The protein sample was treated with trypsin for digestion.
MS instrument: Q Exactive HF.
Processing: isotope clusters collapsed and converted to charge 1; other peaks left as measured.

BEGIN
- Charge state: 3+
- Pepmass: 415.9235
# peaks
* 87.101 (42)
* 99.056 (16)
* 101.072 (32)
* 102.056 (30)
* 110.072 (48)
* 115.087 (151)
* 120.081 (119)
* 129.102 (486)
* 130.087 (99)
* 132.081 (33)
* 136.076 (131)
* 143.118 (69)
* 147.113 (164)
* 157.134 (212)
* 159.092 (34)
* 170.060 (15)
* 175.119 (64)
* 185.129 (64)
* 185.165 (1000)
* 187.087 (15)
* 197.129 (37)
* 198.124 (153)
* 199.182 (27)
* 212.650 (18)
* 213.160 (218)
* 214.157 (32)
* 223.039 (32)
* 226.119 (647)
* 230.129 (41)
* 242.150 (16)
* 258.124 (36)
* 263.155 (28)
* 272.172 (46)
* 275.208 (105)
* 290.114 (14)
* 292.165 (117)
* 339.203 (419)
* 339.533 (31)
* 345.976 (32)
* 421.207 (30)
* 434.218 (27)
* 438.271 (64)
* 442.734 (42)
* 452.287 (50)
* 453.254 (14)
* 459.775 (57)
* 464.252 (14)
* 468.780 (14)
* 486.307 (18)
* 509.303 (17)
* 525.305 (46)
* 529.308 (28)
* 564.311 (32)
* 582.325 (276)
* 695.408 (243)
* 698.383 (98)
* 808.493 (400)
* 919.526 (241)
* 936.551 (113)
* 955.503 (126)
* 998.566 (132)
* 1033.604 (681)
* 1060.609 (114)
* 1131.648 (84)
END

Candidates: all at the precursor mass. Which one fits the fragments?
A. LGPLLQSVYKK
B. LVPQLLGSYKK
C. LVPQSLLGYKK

Choice B, LVPQLLGSYKK.

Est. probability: 99%
Peak assignments:
147.113	y(1)
275.208	y(2)
525.305	y(4)
263.155	y(4) 2+
582.325	y(5)
695.408	y(6)
936.551	y(8)
468.780	y(8) 2+
1033.604	y(9)
213.160	b(2)
438.271	b(4)
808.493	b(8)
129.102	y(1)-H2O
130.087	y(1)-NH3
564.311	y(5)-H2O
339.203	y(6)-H2O 2+
919.526	y(8)-NH3
459.775	y(8)-H2O 2+
185.165	a(2)
197.129	int VP
198.124	int PQ-CO
214.157	int QL-CO
226.119	int PQ
242.150	int QL
292.165	int YK
421.207	int LGSY
452.287	int PQLL
101.072	imm. Q
136.076	imm. Y